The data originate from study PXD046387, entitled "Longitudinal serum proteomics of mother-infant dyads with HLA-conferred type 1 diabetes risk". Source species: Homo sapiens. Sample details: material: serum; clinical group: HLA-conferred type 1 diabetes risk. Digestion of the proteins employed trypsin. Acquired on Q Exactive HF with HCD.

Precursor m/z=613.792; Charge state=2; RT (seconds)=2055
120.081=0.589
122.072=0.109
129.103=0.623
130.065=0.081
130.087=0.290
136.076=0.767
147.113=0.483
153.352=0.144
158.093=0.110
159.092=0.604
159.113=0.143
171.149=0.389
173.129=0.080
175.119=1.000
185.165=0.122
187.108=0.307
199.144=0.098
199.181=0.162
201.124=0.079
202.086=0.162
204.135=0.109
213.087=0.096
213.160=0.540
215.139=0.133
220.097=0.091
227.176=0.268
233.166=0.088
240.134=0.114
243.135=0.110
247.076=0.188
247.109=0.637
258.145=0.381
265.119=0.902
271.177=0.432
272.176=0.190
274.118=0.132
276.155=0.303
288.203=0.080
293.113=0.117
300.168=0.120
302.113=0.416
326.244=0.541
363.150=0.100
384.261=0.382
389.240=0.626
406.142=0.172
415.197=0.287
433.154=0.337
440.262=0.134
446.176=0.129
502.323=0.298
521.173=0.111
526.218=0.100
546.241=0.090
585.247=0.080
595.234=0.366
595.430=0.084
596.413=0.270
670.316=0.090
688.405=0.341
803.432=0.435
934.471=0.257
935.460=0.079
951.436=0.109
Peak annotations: 147.113: y1, 276.155: y2, 389.240: y3, 502.323: y4, 688.405: y5, 803.432: y6, 934.471: y7, 293.113: b2, 951.436: b7, 129.103: y1-H2O, 130.087: y1-NH3, 258.145: y2-H2O, 406.142: b3-H2O, 521.173: b4-H2O, 265.119: a2, 415.197: DWI internal, 433.154: MDW internal, 546.241: MDWI internal, 136.076: imm Y, 159.092: imm W
Assignment: EYMDWILEK (0.99)
Mods: none | Calculated monoisotopic mass: 1225.5689 Da | Share of listed intensity explained: 44% | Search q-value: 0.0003 | Organism: Homo sapiens | Cleavage: one end was not made by the enzyme | Stretches of unproven order: E1-Y2